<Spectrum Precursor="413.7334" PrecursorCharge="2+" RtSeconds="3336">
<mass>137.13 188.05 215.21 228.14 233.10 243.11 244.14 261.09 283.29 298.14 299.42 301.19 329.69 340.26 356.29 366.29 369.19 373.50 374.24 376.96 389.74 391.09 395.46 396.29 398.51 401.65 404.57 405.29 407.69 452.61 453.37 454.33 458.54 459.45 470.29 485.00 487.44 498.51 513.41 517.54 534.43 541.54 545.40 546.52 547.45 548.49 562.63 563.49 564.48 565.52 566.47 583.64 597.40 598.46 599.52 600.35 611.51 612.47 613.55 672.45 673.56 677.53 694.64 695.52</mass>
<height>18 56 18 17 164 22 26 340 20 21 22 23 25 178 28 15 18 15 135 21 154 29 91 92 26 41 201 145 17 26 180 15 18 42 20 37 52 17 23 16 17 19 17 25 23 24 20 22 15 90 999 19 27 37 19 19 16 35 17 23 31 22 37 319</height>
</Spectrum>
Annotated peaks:
- 340.26: y3
- 453.37: y4
- 566.47: y5
- 695.52: y6
- 261.09: b2
- 374.24: b3
- 487.44: b4
- 672.45: b6
- 677.53: y6-H2O
- 243.11: b2-H2O
- 356.29: b3-H2O
- 233.10: a2
- 404.57: p-H2O 2+
- 454.33: y4 iso1
Shortlist:
  MELLGQK(+8) (very strong)
Explained intensity: 62% | Bonds covered: 5 of 6 | Species: Staphylococcus aureus | Measured neutral mass: 825.452 Da

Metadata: The sample analysed here came from Staphylococcus aureus subsp. aureus str. Newman. The study examines how a T-box riboswitch and RNase III/RNase J-mediated RNA decay control the methionine biosynthesis operon metICFE-mdh in Staphylococcus aureus. For proteomics, bacteria grown in chemically defined medium without methionine were given methionine and sampled over time, both for label-free protein quantification and for protein half-life determination by a SILAC-style heavy/light arginine and lysine medium switch. Proteolytic enzyme: trypsin. Fragmentation was carried out by CID. Low-resolution MS/MS; allow 0.5 m/z on fragment masses.